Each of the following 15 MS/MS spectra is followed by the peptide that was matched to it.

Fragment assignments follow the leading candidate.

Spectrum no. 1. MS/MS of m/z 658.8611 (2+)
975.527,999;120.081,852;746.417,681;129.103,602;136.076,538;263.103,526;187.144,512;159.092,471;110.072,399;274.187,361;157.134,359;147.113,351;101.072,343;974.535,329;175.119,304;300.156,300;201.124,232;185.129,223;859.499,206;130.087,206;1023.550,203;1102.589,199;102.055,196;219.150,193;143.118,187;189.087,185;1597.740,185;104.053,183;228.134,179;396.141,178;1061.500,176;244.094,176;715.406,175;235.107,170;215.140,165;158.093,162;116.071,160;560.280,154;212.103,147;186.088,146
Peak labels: y1 = 175.119 | y8 = 746.417 | y9 = 859.499 | y10 = 974.535 | y11 = 1102.589 | b2 = 215.140 | y1-NH3 = 158.093 | b11-H2O = 1023.550 | a2 = 187.144 | Q immonium = 101.072
Possible sequences:
#1 TLQDLSGGVGITR: 90%

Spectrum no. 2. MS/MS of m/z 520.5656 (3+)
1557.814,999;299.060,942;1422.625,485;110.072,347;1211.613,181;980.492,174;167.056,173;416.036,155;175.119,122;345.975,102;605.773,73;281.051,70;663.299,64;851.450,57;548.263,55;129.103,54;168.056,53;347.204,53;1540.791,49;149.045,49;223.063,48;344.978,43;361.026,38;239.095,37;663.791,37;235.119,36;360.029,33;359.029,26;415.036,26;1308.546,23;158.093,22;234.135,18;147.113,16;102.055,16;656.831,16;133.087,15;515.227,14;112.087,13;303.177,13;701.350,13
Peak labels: y1 = 175.119 | y2 = 303.177 | y7 = 851.450 | y8 = 980.492 | y9++ = 548.263 | y10++ = 605.773 | y12 = 1422.625 | b2 = 235.119 | y1-NH3 = 158.093 | y11-NH3 = 1308.546 | E immonium = 102.055 | H immonium = 110.072 | R-NH3 immonium = 112.087
Possible sequences:
#1 HPDDDEGRTYAQR: 99%

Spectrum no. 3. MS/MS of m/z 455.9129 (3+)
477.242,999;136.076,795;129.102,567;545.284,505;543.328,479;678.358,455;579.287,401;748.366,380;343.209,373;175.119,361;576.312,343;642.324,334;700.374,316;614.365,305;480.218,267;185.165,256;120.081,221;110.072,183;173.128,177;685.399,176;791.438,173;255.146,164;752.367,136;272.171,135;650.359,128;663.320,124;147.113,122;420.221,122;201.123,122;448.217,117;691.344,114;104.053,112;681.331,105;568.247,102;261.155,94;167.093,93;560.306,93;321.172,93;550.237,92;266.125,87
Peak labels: y1 = 175.119 | y2 = 272.171 | y3 = 343.209 | y5 = 543.328 | y6 = 614.365 | y7 = 685.399 | b3 = 266.125 | b6 = 568.247 | b7 = 681.331 | b8 = 752.367 | y2-NH3 = 255.146 | b6-H2O = 550.237 | b7-H2O = 663.320 | H immonium = 110.072
Possible sequences:
#1 GAHQSSLAASLAPR: 99%

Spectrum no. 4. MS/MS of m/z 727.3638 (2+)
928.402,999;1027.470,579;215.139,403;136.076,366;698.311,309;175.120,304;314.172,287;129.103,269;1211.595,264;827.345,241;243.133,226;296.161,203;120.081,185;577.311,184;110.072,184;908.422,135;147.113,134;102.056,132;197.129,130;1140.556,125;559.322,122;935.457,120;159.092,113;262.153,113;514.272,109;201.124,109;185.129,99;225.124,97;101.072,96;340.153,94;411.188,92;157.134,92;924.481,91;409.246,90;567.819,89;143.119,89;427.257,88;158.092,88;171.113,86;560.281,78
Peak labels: y1 = 175.120 | y2 = 262.153 | y6 = 698.311 | y8 = 928.402 | y9 = 1027.470 | y10 = 1140.556 | y11 = 1211.595 | b2 = 243.133 | b3 = 314.172 | b4 = 427.257 | y1-NH3 = 158.092 | b2-H2O = 225.124 | b3-H2O = 296.161 | b4-H2O = 409.246 | a1 = 102.056 | a2 = 215.139 | internal-IA-CO = 157.134 | internal-IA = 185.129 | internal-VT = 201.124 | Y immonium = 136.076
Possible sequences:
#1 EIALVTEGYSESR: 99%

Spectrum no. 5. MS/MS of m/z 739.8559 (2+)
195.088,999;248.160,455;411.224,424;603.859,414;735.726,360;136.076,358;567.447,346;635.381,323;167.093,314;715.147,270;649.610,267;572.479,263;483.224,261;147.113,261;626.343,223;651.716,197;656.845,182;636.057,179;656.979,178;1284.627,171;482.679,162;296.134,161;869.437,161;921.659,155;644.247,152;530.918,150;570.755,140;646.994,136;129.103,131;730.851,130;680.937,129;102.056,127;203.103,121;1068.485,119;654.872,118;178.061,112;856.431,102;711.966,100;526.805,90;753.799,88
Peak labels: y1 = 147.113 | y2 = 248.160 | y3 = 411.224 | y7 = 856.431 | y11 = 1284.627 | b2 = 195.088 | b3 = 296.134 | b10 = 1068.485 | y1-H2O = 129.103 | a2 = 167.093 | parent-H2O++ = 730.851 | Y immonium = 136.076
Possible sequences:
#1 GHTNNVSC(cam)VVYTK: 99%

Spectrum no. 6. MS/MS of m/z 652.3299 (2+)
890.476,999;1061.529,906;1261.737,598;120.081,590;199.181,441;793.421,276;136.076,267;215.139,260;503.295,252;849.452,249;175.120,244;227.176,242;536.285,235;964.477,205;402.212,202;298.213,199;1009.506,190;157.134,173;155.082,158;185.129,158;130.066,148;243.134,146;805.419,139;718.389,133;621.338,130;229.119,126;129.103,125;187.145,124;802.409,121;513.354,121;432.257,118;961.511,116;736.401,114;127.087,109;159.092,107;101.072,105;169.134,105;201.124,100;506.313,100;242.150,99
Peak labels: y1 = 175.120 | y4 = 506.313 | y5 = 621.338 | y7 = 849.452 | y8 = 964.477 | y9 = 1061.529 | b2 = 243.134 | a2 = 215.139 | F immonium = 120.081
Possible sequences:
#1 LEPDDLDAIFR: 99%

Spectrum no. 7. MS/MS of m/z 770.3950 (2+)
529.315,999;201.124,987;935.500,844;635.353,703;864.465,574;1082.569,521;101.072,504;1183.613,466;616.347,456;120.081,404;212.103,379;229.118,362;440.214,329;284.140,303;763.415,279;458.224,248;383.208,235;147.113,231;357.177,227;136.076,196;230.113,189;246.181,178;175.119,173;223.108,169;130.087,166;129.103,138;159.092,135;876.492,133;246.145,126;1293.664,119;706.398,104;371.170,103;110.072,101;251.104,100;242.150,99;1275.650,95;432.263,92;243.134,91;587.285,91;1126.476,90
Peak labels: y1 = 147.113 | y2 = 246.181 | y3 = 432.263 | y4 = 529.315 | y5 = 616.347 | y6 = 763.415 | y7 = 864.465 | y8 = 935.500 | y9 = 1082.569 | y10 = 1183.613 | b2 = 229.118 | b3 = 357.177 | b4 = 458.224 | y1-H2O = 129.103 | y1-NH3 = 130.087 | y11-H2O = 1293.664 | b4-H2O = 440.214 | b5-H2O = 587.285 | a2 = 201.124 | internal-QT-H2O = 212.103 | internal-QT = 230.113 | internal-LQ = 242.150 | internal-PW = 284.140 | internal-SPW = 371.170 | internal-PWV = 383.208 | Q immonium = 101.072 | F immonium = 120.081 | W immonium = 159.092
Possible sequences:
#1 DLQTFATFSPWVK: 99%

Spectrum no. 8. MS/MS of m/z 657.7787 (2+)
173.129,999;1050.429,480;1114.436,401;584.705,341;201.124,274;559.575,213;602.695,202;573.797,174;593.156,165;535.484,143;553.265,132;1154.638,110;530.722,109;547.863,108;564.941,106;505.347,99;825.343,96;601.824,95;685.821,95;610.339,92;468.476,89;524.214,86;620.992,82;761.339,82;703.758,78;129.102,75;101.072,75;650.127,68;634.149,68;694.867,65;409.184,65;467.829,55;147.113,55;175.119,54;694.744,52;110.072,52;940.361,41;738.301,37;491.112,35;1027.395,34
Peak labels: y1 = 175.119 | y3 = 409.184 | y4 = 524.214 | y6 = 738.301 | y7 = 825.343 | y8 = 940.361 | y9 = 1027.395 | y10 = 1114.436 | b2 = 201.124 | y7-CH4SO = 761.339 | y10-CH4SO = 1050.429 | a2 = 173.129
Possible sequences:
#1 TVSSDSDVDSM(ox)R: 99%

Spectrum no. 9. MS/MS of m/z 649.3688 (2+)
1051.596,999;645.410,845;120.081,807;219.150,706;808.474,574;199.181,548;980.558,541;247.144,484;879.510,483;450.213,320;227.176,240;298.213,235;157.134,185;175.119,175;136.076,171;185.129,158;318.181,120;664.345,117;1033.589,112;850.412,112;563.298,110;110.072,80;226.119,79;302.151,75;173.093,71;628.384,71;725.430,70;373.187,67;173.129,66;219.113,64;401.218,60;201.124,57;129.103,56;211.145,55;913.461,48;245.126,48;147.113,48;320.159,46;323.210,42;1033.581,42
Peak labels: y1 = 175.119 | y5 = 645.410 | y5++ = 323.210 | y6 = 808.474 | y7 = 879.510 | y8 = 980.558 | y9 = 1051.596 | b2 = 247.144 | b3 = 318.181 | y5-NH3 = 628.384 | y9-H2O = 1033.581 | b4-H2O = 401.218 | a2 = 219.150 | internal-AT = 173.093 | internal-LL-CO = 199.181 | internal-PL = 211.145 | internal-FA = 219.113 | internal-LL = 227.176 | internal-FAT-H2O = 302.151 | internal-FAT = 320.159 | F immonium = 120.081 | Y immonium = 136.076
Possible sequences:
#1 VFATAYPLLFR: 99%

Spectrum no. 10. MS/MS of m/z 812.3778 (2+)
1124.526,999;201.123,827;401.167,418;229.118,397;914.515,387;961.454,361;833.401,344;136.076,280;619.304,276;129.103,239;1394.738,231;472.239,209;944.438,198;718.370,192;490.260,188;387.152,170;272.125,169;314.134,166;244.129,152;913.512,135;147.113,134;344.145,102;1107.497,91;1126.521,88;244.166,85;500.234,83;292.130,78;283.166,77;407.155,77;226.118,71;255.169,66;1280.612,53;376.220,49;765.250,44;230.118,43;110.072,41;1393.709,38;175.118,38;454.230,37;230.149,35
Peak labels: y1 = 147.113 | y3 = 376.220 | y4 = 490.260 | y5 = 619.304 | y6 = 718.370 | y7 = 833.401 | y8 = 961.454 | y9 = 1124.526 | y11 = 1280.612 | b2 = 229.118 | b3 = 344.145 | b4 = 401.167 | b5 = 500.234 | y1-H2O = 129.103 | y8-NH3 = 944.438 | y9-NH3 = 1107.497 | a2 = 201.123 | a5 = 472.239 | internal-DGV = 272.125 | internal-YQ = 292.130 | internal-YQD = 407.155 | Y immonium = 136.076
Possible sequences:
#1 DIDGVYQDVENTQK: 99%

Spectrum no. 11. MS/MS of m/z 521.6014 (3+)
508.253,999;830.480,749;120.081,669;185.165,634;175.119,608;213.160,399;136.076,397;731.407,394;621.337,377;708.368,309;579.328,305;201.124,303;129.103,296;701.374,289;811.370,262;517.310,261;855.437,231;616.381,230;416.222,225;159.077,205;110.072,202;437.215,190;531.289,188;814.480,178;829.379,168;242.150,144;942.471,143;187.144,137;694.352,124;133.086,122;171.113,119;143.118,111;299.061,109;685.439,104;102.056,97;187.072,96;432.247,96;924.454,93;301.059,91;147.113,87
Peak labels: y1 = 175.119 | y3 = 437.215 | y4 = 508.253 | y5 = 621.337 | b7 = 829.379 | b8 = 942.471 | y7-NH3++ = 416.222 | b7-H2O = 811.370 | b8-H2O = 924.454 | a1 = 102.056 | H immonium = 110.072 | F immonium = 120.081 | Y immonium = 136.076
Possible sequences:
#1 EYIHATNIIAFDR: 90%

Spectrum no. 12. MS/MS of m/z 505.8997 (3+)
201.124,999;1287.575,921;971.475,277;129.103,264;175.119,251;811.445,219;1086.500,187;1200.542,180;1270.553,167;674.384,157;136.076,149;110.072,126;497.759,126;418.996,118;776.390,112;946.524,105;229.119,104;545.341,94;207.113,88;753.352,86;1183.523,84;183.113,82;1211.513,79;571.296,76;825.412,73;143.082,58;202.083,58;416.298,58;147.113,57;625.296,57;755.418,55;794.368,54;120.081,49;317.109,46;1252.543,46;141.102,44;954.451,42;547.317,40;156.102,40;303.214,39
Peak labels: y1 = 175.119 | y2 = 303.214 | y3 = 416.298 | y4 = 545.341 | y5 = 674.384 | y6 = 811.445 | y7 = 971.475 | y8 = 1086.500 | y9 = 1200.542 | y10 = 1287.575 | b2 = 229.119 | y7-NH3 = 954.451 | y9-NH3 = 1183.523 | y10-NH3 = 1270.553 | a2 = 201.124 | internal-SN = 202.083 | internal-SND = 317.109 | H immonium = 110.072
Possible sequences:
#1 DLSNDC(cam)HEELKR: 99%

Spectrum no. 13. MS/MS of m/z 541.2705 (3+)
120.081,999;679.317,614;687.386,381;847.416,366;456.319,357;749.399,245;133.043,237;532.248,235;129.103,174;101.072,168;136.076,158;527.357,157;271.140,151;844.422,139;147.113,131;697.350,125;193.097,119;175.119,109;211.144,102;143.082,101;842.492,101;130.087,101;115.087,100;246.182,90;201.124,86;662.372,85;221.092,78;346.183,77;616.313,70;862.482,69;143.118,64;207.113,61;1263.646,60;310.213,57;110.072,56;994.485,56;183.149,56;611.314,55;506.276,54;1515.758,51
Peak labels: y1 = 175.119 | y3 = 346.183 | y5 = 532.248 | y6 = 679.317 | b6 = 697.350 | b7 = 844.422 | a2 = 201.124 | F immonium = 120.081
Possible sequences:
#1 DIKPENFVFGEGNR: 90%

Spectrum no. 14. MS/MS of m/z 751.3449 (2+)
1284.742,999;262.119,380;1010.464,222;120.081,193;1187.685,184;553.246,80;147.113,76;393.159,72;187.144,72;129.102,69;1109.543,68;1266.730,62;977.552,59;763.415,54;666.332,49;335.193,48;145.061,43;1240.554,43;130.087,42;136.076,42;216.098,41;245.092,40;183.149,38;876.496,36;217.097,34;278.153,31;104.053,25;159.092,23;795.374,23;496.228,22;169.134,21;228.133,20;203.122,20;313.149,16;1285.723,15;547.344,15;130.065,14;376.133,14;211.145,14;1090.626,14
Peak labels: y1 = 147.113 | y2 = 278.153 | y4 = 496.228 | y5 = 553.246 | y6 = 666.332 | y7 = 795.374 | y9 = 1010.464 | y10 = 1109.543 | b2 = 262.119 | b3 = 393.159 | y1-H2O = 129.102 | y1-NH3 = 130.087 | b2-NH3 = 245.092 | b3-NH3 = 376.133 | internal-GS = 145.061 | internal-SQ = 216.098 | M immonium = 104.053 | F immonium = 120.081
Possible sequences:
#1 FNMVSQEIGSMMK: 99%

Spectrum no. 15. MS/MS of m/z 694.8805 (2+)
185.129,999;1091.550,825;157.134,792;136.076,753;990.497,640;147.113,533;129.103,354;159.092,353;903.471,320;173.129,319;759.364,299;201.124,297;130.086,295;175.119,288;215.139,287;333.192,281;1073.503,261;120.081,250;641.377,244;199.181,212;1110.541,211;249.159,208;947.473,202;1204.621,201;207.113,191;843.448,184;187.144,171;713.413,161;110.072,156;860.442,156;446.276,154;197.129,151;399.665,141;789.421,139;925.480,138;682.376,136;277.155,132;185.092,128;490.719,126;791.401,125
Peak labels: y1 = 147.113 | y2 = 333.192 | y3 = 446.276 | y6 = 789.421 | y7 = 903.471 | y8 = 990.497 | y9 = 1091.550 | y10 = 1204.621 | b2 = 185.129 | y1-H2O = 129.103 | y1-NH3 = 130.086 | b9-H2O = 925.480 | a2 = 157.134 | internal-LT-CO = 187.144 | internal-LT-H2O = 197.129 | internal-LT = 215.139 | W immonium = 159.092
Possible sequences:
#1 ALLTSNSQQLWK: 99%

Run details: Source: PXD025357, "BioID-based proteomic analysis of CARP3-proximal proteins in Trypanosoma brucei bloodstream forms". The sample is from Trypanosoma brucei. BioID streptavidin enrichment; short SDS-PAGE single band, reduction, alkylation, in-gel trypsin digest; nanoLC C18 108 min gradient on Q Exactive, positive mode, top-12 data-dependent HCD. enzyme=trypsin. Data were collected on Q Exactive. Note that fragments of known charge are reported as if singly charged.